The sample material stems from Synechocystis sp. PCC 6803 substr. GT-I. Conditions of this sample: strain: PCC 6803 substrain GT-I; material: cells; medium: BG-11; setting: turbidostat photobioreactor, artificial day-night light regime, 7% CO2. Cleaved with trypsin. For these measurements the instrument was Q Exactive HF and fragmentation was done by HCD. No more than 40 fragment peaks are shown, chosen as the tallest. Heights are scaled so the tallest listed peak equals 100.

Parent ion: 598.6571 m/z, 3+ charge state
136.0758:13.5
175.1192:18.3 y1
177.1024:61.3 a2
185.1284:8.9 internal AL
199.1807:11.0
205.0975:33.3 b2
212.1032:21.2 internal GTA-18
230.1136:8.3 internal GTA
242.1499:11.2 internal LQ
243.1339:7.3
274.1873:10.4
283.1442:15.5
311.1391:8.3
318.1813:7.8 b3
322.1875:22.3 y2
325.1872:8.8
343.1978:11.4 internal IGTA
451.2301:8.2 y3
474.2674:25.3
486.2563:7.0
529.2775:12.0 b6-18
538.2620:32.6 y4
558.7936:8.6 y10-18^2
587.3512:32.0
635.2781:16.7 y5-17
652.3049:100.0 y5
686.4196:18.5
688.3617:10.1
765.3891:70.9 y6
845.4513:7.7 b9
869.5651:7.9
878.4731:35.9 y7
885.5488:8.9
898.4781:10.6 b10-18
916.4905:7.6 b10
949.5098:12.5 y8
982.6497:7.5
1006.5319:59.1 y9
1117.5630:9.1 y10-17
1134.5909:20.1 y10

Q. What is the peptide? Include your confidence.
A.
1) GFIGTALQGALINSEFR | 0.99

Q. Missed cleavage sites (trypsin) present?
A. No missed sites.

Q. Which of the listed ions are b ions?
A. b2, b3, b9 and b10.